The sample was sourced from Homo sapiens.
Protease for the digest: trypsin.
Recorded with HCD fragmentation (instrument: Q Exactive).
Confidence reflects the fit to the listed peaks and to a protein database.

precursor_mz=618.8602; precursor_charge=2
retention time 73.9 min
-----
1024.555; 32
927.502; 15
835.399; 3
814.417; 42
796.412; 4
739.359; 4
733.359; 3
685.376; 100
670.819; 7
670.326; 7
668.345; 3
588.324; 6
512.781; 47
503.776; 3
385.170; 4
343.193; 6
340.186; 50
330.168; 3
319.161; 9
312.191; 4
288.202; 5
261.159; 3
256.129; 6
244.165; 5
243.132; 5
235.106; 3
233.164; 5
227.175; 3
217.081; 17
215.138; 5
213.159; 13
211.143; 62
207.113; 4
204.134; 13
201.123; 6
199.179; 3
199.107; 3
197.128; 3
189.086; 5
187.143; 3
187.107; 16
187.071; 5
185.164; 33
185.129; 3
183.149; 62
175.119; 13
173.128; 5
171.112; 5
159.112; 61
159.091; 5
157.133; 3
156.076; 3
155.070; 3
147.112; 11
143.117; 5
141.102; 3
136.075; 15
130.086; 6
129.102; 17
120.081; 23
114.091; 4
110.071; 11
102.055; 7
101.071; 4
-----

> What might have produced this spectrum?
LVPLEPGGWLR - 99%

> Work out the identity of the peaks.
E immonium (102.055); W immonium (159.091); y1 (175.119); a2 (185.164); b2 (213.159); y2 (288.202); PLE internal (340.186); y6²⁺ (343.193); y9-H2O²⁺ (503.776); y9²⁺ (512.781); y5 (588.324); y6-NH3 (668.345); y6 (685.376); y7-H2O (796.412); y7 (814.417); y8 (927.502); y9 (1024.555)

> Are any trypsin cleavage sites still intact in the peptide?
The peptide contains none.

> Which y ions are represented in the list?
y1, y2, y5, y6, y7, y8 and y9.

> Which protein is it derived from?
Insulin receptor substrate 4 (IRS4, O14654), residues 363 to 373.